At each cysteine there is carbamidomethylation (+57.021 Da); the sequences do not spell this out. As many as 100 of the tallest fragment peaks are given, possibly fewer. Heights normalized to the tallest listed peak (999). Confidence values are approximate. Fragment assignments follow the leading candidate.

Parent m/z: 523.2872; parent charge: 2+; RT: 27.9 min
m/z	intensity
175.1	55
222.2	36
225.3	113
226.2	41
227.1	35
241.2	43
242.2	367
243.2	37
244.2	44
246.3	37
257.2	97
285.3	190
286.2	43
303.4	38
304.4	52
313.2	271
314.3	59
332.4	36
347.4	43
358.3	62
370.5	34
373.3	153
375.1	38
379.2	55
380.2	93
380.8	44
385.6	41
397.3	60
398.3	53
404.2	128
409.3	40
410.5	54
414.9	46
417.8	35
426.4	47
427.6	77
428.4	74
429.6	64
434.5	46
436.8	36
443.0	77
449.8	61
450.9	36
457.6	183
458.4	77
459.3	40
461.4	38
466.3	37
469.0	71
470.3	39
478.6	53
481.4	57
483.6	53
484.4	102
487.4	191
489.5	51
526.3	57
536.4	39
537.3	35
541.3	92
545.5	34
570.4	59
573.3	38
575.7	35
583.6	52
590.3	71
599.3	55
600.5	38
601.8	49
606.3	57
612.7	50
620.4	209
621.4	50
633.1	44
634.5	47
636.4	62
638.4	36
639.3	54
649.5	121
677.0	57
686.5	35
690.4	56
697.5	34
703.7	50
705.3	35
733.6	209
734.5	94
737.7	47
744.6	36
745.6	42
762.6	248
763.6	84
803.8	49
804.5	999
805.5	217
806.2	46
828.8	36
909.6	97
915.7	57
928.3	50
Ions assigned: {"y1 +R": 175.1, "y2 +A": 246.3, "y3 +T": 347.4, "y4 +G": 404.2, "y6 +DT": 620.4, "y7 +L": 733.6, "y8 +A": 804.5, "b2 +IQ": 242.2, "b3 +A": 313.2, "b4 +L": 426.4, "b5 +D": 541.3, "y5-H2O": 487.4, "b2-NH3": 225.3, "b4-NH3": 409.3, "a3": 285.3, "y6 M+1": 621.4, "y7 M+1": 734.5, "y8 M+1": 805.5}
Match: IQALDTGTAR
How sure: 99%
Formula: C43H76N14O16 | Monoisotopic mass: 1044.5564 Da | Share of listed intensity explained: 42% | Backbone bonds with an ion: 8 of 9

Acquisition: Organism of origin: Sus scrofa domesticus. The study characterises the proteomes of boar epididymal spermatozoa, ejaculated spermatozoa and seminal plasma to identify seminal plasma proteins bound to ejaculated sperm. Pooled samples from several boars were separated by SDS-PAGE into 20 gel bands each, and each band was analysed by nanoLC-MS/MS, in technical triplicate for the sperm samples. Conditions of this sample: strain: Pietrain; material: epididymal spermatozoa; health: mature fertile; fraction: gel band 16; extract: SDS extraction, SDS-PAGE in-gel tryptic digest. The peptides come from proteins digested with trypsin. The mass spectrometer used was LTQ Orbitrap Velos, with CID as the fragmentation method. Low-resolution MS/MS; allow 0.5 m/z on fragment masses.